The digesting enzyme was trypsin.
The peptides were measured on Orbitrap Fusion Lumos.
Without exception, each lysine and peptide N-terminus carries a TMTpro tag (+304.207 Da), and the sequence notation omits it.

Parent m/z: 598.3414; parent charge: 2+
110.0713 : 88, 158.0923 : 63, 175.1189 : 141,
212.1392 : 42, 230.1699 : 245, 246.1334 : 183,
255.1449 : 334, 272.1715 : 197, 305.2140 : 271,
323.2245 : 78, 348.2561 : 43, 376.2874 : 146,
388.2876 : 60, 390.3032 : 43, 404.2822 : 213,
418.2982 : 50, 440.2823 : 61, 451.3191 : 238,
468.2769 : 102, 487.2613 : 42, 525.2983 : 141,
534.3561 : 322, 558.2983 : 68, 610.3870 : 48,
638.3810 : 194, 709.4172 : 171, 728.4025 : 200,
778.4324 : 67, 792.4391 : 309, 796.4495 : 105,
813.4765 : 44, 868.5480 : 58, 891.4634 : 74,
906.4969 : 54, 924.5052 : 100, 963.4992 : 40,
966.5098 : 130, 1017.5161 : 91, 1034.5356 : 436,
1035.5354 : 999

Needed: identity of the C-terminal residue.
R, that is, arginine.

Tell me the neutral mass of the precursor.
From (m/z − 1.00728) × 2 we get 1194.668 Da.

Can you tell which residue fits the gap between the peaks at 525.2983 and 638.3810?
Measured gap 113.0827 versus residue mass 113.0841: a match to leucine or isoleucine (L/I).

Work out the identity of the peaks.
255.1449 = y2-NH3, 305.2140 = cleaved tag, 728.4025 = y7, 272.1715 = y2, 638.3810 = b3, 709.4172 = b4, 525.2983 = b2, 175.1189 = y1, 796.4495 = b5, 468.2769 = b1, 924.5052 = b6, 558.2983 = y5, 778.4324 = b5-H2O, 158.0923 = y1-NH3, 440.2823 = a1, 906.4969 = b6-H2O, 610.3870 = a3, 487.2613 = y4

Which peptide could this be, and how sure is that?
YGLASQPR
Confidence in the match: firm, 99%

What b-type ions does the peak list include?
b1, b2, b3, b4, b5 and b6.

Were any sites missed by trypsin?
Missed sites: 0.

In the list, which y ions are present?
y1, y2, y4, y5 and y7.